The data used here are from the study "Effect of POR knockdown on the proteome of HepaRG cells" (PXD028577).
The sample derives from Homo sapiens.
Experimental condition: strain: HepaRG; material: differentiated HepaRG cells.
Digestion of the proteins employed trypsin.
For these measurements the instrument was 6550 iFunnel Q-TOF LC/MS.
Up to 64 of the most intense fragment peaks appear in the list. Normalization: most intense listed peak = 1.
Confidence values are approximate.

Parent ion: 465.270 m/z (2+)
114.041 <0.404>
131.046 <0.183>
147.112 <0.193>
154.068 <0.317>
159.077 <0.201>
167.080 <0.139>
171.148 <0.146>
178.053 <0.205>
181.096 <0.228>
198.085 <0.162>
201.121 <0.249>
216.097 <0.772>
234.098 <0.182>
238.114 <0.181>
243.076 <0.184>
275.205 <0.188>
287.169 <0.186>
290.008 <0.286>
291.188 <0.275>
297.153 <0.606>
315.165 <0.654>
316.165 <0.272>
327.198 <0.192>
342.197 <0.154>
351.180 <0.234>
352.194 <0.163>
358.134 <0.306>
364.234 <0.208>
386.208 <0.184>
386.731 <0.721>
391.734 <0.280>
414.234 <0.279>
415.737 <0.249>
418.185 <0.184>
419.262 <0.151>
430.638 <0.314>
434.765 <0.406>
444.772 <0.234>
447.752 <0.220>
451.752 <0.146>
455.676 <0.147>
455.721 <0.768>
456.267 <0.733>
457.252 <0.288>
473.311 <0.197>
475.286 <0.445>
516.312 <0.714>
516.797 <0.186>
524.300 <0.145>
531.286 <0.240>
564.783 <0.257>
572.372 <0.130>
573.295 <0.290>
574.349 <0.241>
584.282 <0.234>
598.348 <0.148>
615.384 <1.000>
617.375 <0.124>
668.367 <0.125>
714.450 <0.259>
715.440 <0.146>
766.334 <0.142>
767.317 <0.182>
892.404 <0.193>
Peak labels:
| m/z | ion |
|---|---|
| 147.112 | y1 |
| 198.085 | b2-H2O |
| 216.097 | b2 |
| 287.169 | a3 |
| 297.153 | b3-H2O |
| 315.165 | b3 |
| 414.234 | b4 |
| 419.262 | y3 |
| 456.267 | precursor-H2O^2+ |
| 516.312 | y4 |
| 615.384 | y5 |
| 714.450 | y6 |
First choice: NTVVPTK[Carbamyl]K
Estimated probability: 80%
Neutral mass: 928.525 Da